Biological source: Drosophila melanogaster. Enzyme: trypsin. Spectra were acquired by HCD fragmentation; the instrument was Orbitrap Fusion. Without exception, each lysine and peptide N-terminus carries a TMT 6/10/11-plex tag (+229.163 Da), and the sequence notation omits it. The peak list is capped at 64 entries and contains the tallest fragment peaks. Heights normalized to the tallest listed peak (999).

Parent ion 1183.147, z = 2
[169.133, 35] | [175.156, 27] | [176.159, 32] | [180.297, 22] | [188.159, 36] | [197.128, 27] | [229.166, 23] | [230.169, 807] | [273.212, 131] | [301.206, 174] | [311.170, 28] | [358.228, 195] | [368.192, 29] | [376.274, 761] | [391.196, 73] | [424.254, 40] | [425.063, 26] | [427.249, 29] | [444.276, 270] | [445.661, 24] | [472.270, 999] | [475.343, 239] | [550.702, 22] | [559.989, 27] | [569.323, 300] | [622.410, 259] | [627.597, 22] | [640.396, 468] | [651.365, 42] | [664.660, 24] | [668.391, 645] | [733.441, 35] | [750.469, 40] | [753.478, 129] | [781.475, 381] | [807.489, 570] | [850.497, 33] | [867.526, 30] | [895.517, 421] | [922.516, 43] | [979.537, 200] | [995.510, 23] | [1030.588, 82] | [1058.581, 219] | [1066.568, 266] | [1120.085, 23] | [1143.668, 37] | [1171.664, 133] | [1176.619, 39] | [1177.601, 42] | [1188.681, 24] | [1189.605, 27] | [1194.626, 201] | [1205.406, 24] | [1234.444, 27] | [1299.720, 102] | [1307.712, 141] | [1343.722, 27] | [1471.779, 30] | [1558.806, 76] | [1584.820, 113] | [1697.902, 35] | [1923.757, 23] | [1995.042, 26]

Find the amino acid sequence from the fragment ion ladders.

At charge 2+, a precursor m/z of 1183.147 gives a neutral mass of 2364.279 Da.

y fragments, read from the C-terminus, starting with one water and one proton (19.018):
y1 376.274: +357.256 = K(+229.16)
y2 475.343: +99.069 = V
y3 622.410: +147.067 = F
y4 750.469: +128.059 = Q
y5 807.489: +57.020 = G
y6 922.516: +115.027 = D
y7 979.537: +57.021 = G
y8 1066.568: +87.031 = S
y9 1194.626: +128.058 = Q
y10 1307.712: +113.086 = L/I
y12 1584.820: +277.108 = a gap that fits N + Y (order open)
y13 1697.902: +113.082 = L/I
From the last y ion to the whole peptide (MH+): 667.38 = an unread stretch

b ions read from the N-terminal end; the starting point is a proton (1.007):
b1 301.206: +300.199 = A with the terminal +229.16
b2 358.228: +57.022 = G
b3 472.270: +114.042 = N
b4 569.323: +97.053 = P
b5 668.391: +99.068 = V
b6 781.475: +113.084 = L/I
b7 895.517: +114.042 = N
b8 1058.581: +163.064 = Y
b9 1171.664: +113.083 = L/I
b10 1299.720: +128.056 = Q
b(n) 1558.806: +259.086 = a gap that fits M + Q (order open)

AGNPVLNYLQSGDGQFVK is the matched peptide, and its calculated mass is 2364.284 Da. Caveat: nothing in these steps tells L from I.

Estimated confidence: very strong
Peak labels: {"internal PV-CO": 169.13, "internal PV": 197.13, "cleaved tag": 230.17, "a1": 273.21, "b1": 301.21, "internal NPV": 311.17, "b2": 358.23, "internal GNPV": 368.19, "y1": 376.27, "internal LNY": 391.20, "internal NPVL": 424.25, "a3": 444.28, "b3": 472.27, "y2": 475.34, "b4": 569.32, "y3": 622.41, "a5": 640.40, "b5-NH3": 651.37, "b5": 668.39, "y4-NH3": 733.44, "y4": 750.47, "a6": 753.48, "b6": 781.48, "y5": 807.49, "a7": 867.53, "b7": 895.52, "y6": 922.52, "y7": 979.54, "a8": 1030.59, "b8": 1058.58, "y8": 1066.57, "a9": 1143.67, "b9": 1171.66, "y9-H2O": 1176.62, "y9-NH3": 1177.60, "y9": 1194.63, "b10": 1299.72, "y10": 1307.71, "b13": 1558.81, "y12": 1584.82, "y13": 1697.90}